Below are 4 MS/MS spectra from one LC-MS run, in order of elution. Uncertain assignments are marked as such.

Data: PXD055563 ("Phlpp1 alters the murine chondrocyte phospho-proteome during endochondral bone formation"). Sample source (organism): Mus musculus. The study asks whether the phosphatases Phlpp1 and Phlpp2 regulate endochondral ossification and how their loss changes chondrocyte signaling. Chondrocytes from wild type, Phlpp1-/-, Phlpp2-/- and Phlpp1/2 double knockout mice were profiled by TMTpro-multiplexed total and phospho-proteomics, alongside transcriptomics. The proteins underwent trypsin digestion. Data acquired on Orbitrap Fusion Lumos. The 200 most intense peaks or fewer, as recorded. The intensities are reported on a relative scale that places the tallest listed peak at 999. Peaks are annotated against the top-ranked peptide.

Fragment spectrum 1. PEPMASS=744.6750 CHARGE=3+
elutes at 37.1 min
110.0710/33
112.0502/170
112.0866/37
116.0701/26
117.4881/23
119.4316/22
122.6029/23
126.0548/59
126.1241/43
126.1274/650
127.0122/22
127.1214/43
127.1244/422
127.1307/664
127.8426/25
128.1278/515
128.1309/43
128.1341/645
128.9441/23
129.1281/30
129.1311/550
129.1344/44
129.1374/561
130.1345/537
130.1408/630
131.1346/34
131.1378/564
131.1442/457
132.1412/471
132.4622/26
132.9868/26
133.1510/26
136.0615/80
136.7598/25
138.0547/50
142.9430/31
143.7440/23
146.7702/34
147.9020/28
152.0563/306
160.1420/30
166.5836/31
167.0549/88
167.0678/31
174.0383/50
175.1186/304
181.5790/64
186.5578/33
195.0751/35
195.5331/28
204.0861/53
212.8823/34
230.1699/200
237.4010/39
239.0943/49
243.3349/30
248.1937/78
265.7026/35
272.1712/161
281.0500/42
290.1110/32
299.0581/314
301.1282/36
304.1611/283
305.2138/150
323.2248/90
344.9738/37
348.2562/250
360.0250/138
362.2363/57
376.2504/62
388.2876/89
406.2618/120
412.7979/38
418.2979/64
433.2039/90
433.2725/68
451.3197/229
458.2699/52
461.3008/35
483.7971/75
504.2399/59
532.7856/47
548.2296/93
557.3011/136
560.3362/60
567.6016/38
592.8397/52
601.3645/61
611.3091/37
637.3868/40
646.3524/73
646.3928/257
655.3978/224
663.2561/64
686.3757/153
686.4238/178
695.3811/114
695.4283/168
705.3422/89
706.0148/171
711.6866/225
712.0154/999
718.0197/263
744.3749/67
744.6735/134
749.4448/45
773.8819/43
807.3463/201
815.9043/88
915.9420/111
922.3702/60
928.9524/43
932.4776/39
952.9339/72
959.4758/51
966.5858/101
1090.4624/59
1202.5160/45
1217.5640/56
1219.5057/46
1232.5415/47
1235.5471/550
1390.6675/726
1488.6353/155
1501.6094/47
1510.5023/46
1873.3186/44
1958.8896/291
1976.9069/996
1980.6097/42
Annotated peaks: 175.1186 = y1 +R, 304.1611 = y2 +E, 433.2039 = y3 +E, 504.2399 = y4 +A, 807.3463 = y7 +SSE, 922.3702 = y8 +D, 376.2504 = b1 +[TMTpro]-A, 433.2725 = b2 +G, 601.3645 = b4 +PA, 458.2699 = b7++ +ASR, 1090.4624 = y10-H3PO4, 1219.5057 = y11-H3PO4, 557.3011 = b9-H3PO4++, 815.9043 = b14-H3PO4++, 915.9420 = b16-H3PO4++, 348.2562 = a1, 712.0154 = prec-H3PO4+++, 744.6735 = prec+++, 112.0866 = imm R-NH3, 305.2138 = intact tag, 126.1241 = reporter, 126.1274 = reporter, 127.1214 = reporter, 127.1244 = reporter, 127.1307 = reporter, 128.1278 = reporter, 128.1309 = reporter, 128.1341 = reporter, 129.1281 = reporter, 129.1311 = reporter, 129.1344 = reporter, 129.1374 = reporter, 130.1345 = reporter, 130.1408 = reporter, 131.1346 = reporter, 131.1378 = reporter, 131.1442 = reporter, 132.1412 = reporter, 133.1510 = reporter
Assignment: [TMTpro]-AGPAASRES[Phospho]VDSSEAEER [0.98]

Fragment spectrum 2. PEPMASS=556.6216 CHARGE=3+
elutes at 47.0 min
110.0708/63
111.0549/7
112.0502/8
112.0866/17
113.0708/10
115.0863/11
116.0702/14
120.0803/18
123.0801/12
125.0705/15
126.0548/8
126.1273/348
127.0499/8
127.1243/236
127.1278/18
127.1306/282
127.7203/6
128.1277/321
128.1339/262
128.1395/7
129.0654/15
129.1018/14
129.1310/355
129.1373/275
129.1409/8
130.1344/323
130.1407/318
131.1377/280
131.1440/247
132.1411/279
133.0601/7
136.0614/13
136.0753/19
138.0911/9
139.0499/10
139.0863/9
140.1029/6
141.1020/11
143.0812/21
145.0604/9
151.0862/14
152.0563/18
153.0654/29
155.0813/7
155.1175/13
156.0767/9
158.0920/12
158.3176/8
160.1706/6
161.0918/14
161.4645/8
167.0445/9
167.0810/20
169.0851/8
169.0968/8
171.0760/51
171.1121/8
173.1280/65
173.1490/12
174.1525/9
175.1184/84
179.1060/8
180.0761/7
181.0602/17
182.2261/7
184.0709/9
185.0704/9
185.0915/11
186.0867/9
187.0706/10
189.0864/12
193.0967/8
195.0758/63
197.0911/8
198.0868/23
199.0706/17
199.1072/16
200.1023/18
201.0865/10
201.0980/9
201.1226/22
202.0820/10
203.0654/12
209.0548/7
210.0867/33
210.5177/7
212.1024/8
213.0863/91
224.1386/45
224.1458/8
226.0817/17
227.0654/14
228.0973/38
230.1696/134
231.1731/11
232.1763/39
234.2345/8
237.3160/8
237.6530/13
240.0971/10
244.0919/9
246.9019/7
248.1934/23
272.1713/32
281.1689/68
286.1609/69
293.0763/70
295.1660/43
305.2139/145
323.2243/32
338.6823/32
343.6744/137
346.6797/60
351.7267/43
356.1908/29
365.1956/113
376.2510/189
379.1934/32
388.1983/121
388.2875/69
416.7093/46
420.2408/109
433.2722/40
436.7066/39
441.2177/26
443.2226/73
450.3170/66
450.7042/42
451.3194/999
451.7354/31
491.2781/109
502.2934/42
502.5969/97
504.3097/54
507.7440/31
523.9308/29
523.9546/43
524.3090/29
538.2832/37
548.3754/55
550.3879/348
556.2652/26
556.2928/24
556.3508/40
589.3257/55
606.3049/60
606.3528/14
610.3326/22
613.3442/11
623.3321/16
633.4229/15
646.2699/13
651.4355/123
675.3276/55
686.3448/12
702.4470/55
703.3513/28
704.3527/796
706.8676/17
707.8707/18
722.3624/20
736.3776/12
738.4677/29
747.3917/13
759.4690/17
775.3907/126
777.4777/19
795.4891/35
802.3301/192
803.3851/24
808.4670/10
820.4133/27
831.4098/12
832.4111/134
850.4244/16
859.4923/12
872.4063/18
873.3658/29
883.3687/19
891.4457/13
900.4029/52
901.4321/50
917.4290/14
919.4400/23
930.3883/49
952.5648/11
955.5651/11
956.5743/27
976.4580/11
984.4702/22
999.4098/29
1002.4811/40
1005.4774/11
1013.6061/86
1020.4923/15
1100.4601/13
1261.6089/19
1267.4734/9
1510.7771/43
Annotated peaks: 451.3194 = y1 +K[TMTpro], 550.3879 = y2 +V, 651.4355 = y3 +T, 738.4677 = y4 +S, 795.4891 = y5 +G, 491.2781 = y7++ +DA, 376.2510 = b1 +[TMTpro]-A, 433.2722 = b2 +G, 802.3301 = b5 +S[Phospho]SD, 873.3658 = b6 +A, 930.3883 = b7 +G, 633.4229 = y3-H2O, 777.4777 = y5-H2O, 502.2934 = b3-H3PO4, 589.3257 = b4-H3PO4, 704.3527 = b5-H3PO4, 775.3907 = b6-H3PO4, 832.4111 = b7-H3PO4, 919.4400 = b8-H3PO4, 999.4098 = b8-H2O, 1020.4923 = b9-H3PO4, 1100.4601 = b9-H2O, 127.0499 = internal-GS-H2O, 129.0654 = internal-AG, 145.0604 = internal-GS, 161.0918 = internal-ST-CO, 171.0760 = internal-ST-H2O, 173.1280 = internal-TV-CO, 187.0706 = internal-DA, 189.0864 = internal-ST, 201.1226 = internal-TV, 203.0654 = internal-SD, 244.0919 = internal-DAG, 305.2139 = intact tag, 126.1273 = reporter, 127.1243 = reporter, 127.1278 = reporter, 127.1306 = reporter, 128.1277 = reporter, 128.1339 = reporter, 128.1395 = reporter, 129.1310 = reporter, 129.1373 = reporter, 129.1409 = reporter, 130.1344 = reporter, 130.1407 = reporter, 131.1377 = reporter, 131.1440 = reporter, 132.1411 = reporter
Assignment: [TMTpro]-AGS[Phospho]SDAGSTVK[TMTpro] [0.70]; else [TMTpro]-AGSS[Phospho]DAGSTVK[TMTpro] [0.25]
Too few site-determining ions to place the modification firmly.

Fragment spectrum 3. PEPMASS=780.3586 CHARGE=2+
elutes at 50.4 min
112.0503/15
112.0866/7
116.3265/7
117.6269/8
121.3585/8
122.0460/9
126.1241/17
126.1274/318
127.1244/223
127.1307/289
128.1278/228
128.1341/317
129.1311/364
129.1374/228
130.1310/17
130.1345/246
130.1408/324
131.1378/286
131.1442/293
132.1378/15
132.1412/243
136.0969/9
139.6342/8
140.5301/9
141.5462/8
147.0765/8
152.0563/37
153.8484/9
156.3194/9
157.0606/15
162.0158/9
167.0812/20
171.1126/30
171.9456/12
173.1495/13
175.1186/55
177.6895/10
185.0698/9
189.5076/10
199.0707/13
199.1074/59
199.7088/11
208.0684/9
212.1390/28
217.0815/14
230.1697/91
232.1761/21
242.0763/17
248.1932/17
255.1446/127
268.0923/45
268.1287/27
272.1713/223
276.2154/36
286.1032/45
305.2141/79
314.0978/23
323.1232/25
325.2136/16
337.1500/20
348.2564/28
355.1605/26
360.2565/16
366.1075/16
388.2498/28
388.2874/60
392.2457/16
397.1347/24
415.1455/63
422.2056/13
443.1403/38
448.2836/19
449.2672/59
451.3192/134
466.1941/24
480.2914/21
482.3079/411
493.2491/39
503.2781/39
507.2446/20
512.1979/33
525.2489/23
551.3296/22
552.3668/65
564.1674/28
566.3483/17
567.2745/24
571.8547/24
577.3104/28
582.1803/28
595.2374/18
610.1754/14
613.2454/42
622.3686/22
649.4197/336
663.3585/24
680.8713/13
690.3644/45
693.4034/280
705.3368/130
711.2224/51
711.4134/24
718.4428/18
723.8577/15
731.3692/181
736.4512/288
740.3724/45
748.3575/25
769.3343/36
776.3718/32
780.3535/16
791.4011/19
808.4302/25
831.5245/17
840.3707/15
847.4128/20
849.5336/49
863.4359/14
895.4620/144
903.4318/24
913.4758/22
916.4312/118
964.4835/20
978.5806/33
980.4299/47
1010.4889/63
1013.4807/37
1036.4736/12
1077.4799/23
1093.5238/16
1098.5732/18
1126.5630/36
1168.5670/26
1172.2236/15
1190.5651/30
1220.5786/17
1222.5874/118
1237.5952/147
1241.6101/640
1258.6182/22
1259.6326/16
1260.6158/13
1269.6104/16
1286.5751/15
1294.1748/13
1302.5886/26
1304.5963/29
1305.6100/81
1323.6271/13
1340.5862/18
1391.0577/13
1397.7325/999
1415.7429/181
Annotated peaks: 175.1186 = y1 +R, 272.1713 = y2 +P, 482.3079 = y4 +PL, 567.2745 = b2 +[TMTpro]-M[Oxidation]D, 769.3343 = b4 +SD, 840.3707 = b5 +A, 255.1446 = y2-NH3, 551.3296 = y5-H3PO4, 622.3686 = y6-H3PO4, 693.4034 = y7-H3PO4, 808.4302 = y8-H3PO4, 895.4620 = y9-H3PO4, 1010.4889 = y10-H3PO4, 503.2781 = b2-CH4SO, 705.3368 = b4-CH4SO, 776.3718 = b5-CH4SO, 847.4128 = b6-CH4SO, 980.4299 = b7-H3PO4, 1077.4799 = b8-H3PO4, 1190.5651 = b9-H3PO4, 731.3692 = prec-H3PO4++, 748.3575 = prec-CH4SO++, 780.3535 = prec++, 112.0866 = imm R-NH3, 305.2141 = intact tag, 126.1241 = reporter, 126.1274 = reporter, 127.1244 = reporter, 127.1307 = reporter, 128.1278 = reporter, 128.1341 = reporter, 129.1311 = reporter, 129.1374 = reporter, 130.1310 = reporter, 130.1345 = reporter, 130.1408 = reporter, 131.1378 = reporter, 131.1442 = reporter, 132.1378 = reporter, 132.1412 = reporter
Assignment: [TMTpro]-M[Oxidation]DSDAAS[Phospho]PLPR [0.99]

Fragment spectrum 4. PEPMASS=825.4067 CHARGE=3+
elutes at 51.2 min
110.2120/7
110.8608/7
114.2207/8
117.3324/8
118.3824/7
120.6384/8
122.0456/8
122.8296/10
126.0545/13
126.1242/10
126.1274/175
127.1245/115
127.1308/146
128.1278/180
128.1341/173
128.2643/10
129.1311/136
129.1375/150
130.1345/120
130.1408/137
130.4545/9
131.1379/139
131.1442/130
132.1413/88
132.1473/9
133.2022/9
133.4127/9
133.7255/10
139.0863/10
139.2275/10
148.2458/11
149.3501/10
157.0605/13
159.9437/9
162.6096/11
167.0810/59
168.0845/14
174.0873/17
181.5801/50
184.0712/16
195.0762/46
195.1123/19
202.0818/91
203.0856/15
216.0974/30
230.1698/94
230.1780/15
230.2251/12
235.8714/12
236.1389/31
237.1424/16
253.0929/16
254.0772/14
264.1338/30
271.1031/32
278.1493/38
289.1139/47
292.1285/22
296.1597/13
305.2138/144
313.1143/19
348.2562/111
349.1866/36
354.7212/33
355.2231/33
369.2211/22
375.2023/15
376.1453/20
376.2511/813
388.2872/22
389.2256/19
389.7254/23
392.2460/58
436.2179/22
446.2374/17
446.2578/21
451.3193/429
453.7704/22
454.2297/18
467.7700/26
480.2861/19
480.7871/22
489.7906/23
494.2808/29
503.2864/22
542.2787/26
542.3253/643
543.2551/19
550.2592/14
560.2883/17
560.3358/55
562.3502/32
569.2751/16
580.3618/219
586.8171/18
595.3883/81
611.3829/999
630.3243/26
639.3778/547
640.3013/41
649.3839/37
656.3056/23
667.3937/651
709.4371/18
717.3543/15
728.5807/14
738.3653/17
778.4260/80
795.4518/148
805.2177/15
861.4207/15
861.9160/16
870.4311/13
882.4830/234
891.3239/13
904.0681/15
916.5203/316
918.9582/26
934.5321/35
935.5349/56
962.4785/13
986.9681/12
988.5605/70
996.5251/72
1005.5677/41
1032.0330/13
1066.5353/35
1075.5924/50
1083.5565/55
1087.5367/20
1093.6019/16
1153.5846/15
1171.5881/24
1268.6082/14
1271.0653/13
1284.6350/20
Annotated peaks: 451.3193 = y1 +K[TMTpro], 580.3618 = y2 +E, 667.3937 = y3 +S, 795.4518 = y4 +Q, 882.4830 = y5 +S, 996.5251 = y6 +N, 1083.5565 = y7 +S, 542.2787 = y7++, 1284.6350 = y9 +NS, 376.2511 = b1 +[TMTpro]-A, 640.3013 = b3 +PS[Phospho], 562.3502 = y2-H2O, 649.3839 = y3-H2O, 778.4260 = y4-NH3, 389.2256 = y4-H2O++, 1066.5353 = y7-NH3, 542.3253 = b3-H3PO4, 639.3778 = b4-H3PO4, 934.5321 = b7-H3PO4, 1005.5677 = b8-H3PO4, 348.2562 = a1, 174.0873 = internal-SN-CO, 184.0712 = internal-SN-H2O, 195.1123 = internal-PP, 202.0818 = internal-SN, 216.0974 = internal-SQ, 271.1031 = internal-SNS-H2O, 278.1493 = internal-PPT-H2O, 289.1139 = internal-SNS, 296.1597 = internal-PPT, 376.1453 = internal-SNSS, 454.2297 = internal-PPTAS, 305.2138 = intact tag, 126.1242 = reporter, 126.1274 = reporter, 127.1245 = reporter, 127.1308 = reporter, 128.1278 = reporter, 128.1341 = reporter, 129.1311 = reporter, 129.1375 = reporter, 130.1345 = reporter, 130.1408 = reporter, 131.1379 = reporter, 131.1442 = reporter, 132.1413 = reporter, 132.1473 = reporter, 203.0856 = internal-SN 13C
Assignment: [TMTpro]-APS[Phospho]PPPTASNSSNSQSEK[TMTpro] [0.95]